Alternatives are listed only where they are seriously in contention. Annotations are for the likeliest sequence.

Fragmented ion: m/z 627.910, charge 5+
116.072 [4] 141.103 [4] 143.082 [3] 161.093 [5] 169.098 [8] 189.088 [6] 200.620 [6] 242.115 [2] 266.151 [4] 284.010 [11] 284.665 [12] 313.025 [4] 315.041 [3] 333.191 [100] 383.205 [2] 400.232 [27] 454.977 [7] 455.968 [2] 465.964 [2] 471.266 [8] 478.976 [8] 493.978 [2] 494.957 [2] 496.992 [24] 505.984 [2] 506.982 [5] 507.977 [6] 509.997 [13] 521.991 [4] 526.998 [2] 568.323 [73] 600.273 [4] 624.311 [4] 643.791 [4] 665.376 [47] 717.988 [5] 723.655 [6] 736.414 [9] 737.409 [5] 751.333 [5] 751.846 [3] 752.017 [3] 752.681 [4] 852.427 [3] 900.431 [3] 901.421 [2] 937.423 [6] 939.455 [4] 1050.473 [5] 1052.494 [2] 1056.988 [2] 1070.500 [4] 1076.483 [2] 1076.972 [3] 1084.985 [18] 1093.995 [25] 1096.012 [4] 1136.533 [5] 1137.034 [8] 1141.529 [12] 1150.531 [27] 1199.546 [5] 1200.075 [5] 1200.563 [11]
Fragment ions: y7++ 333.191 | y6 568.323 | y7 665.376 | b21++ 1150.531 | y4 400.232 | b20++ 1093.995 | b20-H2O++ 1084.985 | y6++ 284.665 | b21-H2O++ 1141.529 | y8 736.414 | y5 471.266 | AP internal 169.098 | b17++ 937.423 | b2 189.088 | y4++ 200.620 | b14++ 751.333 | b11 1199.546 | b22++ 1200.075 | a2 161.093 | b19++ 1050.473 | b11++ 600.273 | APP internal 266.151 | AP-CO internal 141.103 | b12++ 643.791 | b6 624.311 | b9 939.455 | b10 1070.500 | b8 852.427 | b3-H2O 242.115 | b10-H2O 1052.494 | y4-NH3 383.205
Assignment: STAQVHLDSMESNTESRPESLVAPPAPAGR with an M+1 precursor
Reliability: 90%
Could also be: none
Calculated monoisotopic mass: 3133.5098 Da; Explained intensity: 72%; Backbone bonds with an ion: 17 of 29; Organism: Homo sapiens; Residues whose order the peaks leave open: S1-T2, A3-H6, L7-D8, N13-T14, E15-R17, P18-E19, P27-R30

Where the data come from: Biological source: Homo sapiens. The proteins underwent trypsin digestion. Fragmentation technique: HCD.